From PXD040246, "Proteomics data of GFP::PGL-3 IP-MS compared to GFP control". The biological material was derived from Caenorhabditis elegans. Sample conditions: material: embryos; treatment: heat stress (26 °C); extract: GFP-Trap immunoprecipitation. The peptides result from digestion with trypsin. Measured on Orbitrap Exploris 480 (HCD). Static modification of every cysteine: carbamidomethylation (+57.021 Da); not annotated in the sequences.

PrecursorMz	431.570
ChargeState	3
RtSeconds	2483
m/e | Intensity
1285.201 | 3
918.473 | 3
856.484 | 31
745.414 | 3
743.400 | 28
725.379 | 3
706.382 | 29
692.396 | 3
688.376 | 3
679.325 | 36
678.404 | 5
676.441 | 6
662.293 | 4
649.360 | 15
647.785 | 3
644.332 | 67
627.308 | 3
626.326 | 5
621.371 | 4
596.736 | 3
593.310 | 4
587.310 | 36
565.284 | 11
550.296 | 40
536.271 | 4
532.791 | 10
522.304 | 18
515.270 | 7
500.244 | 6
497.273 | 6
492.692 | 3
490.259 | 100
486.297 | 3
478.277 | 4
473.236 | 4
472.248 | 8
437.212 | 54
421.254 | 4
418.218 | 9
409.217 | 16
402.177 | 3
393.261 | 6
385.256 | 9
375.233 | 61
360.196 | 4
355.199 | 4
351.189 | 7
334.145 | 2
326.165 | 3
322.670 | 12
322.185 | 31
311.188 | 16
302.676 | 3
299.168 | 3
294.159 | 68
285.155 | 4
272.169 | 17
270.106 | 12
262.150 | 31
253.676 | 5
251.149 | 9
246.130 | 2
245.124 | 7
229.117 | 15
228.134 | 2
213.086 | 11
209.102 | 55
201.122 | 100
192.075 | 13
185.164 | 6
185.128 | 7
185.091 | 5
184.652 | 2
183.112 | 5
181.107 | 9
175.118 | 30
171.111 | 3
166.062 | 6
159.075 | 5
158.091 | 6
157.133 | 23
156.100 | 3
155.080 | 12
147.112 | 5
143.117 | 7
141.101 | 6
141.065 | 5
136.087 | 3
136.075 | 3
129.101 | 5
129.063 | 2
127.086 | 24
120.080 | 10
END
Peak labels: 175.118 = y1 +R; 262.150 = y2 +S; 375.233 = y3 +L; 490.259 = y4 +D; 587.310 = y5 +P; 294.159 = y5++; 644.332 = y6 +G; 322.670 = y6++; 743.400 = y7 +V; 856.484 = y8 +L; 497.273 = y9++ +H; 532.791 = y10++ +A; 229.117 = b2 +DL; 437.212 = b4 +AH; 550.296 = b5 +L; 649.360 = b6 +V; 706.382 = b7 +G; 158.091 = y1-NH3; 245.124 = y2-NH3; 472.248 = y4-H2O; 473.236 = y4-NH3; 285.155 = y5-H2O++; 626.326 = y6-H2O; 627.308 = y6-NH3; 688.376 = b7-H2O; 201.122 = a2; 409.217 = a4; 522.304 = a5; 621.371 = a6; 127.086 = int. GP-CO; 155.080 = int. GP; 157.133 = int. LA-CO; 181.107 = int. AH-CO; 185.091 = int. PD-CO; 185.128 = int. LA; 209.102 = int. AH; 213.086 = int. PD; 251.149 = int. HL; 270.106 = int. GPD; 322.185 = int. LAH; 421.254 = int. AHLV
Interpretation: DLAHLVGPDLSR, secure, 99%
Theoretical neutral mass: 1291.6884 Da; Backbone bonds with an ion: 10 of 11; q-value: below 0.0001; Protein match: Arginyl-tRNA--protein transferase 1 (ate-1, P90914); Location: 464-475; Order not shown by the fragments: D1-L2